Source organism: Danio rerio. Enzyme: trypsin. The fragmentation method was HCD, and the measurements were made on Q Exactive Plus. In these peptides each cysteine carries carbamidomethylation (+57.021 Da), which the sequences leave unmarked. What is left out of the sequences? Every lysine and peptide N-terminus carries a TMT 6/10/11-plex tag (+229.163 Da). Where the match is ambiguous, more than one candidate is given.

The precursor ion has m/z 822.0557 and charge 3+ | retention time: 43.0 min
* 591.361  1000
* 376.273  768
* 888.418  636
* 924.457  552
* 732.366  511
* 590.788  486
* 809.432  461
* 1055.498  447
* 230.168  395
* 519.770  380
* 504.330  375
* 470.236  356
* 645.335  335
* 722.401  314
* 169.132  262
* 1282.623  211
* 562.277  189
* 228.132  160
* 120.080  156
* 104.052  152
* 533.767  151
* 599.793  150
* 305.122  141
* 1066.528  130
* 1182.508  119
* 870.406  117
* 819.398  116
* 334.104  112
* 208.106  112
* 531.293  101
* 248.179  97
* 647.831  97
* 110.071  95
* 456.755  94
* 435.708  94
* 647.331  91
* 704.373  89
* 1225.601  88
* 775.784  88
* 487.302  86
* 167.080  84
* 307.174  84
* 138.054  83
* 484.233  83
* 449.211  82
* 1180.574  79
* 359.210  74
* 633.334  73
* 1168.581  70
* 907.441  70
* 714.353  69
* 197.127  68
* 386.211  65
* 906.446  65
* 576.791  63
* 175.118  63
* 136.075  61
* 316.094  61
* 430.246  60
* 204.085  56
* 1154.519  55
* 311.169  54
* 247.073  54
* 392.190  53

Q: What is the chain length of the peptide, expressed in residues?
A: Length: 19 residues.

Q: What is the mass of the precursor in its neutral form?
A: The m/z less the proton mass (1.00728), all multiplied by 3, is 2463.145 Da.

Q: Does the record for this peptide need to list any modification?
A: Yes - phosphorylation on S7.

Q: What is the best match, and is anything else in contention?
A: EATNSSS(+79.97)PVGGLMDSMSQK (very strong, 98%)

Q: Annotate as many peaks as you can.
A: 104.052 immonium M; 169.132 internal-PV-CO; 197.127 internal-PV; 228.132 internal-GGL; 230.168 intact tag; 247.073 internal-MD; 311.169 internal-PVGG; 316.094 internal-MDS-H2O; 334.104 internal-MDS; 359.210 b1; 376.273 y1; 430.246 b2; 487.302 y2-NH3; 504.330 y2; 531.293 b3; 591.361 y3; 645.335 b4; 704.373 a5; 714.353 b5-H2O; 722.401 y4; 732.366 b5; 809.432 y5; 819.398 b6; 888.418 b7-H3PO4; 906.446 y6-H2O; 907.441 y6-H2O iso1; 924.457 y6; 1055.498 y7; 1154.519 a9; 1168.581 y8; 1182.508 b9; 1225.601 y9; 1282.623 y10

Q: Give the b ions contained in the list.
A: b1, b2, b3, b4, b5, b6 and b9.

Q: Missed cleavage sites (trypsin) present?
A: No site was missed.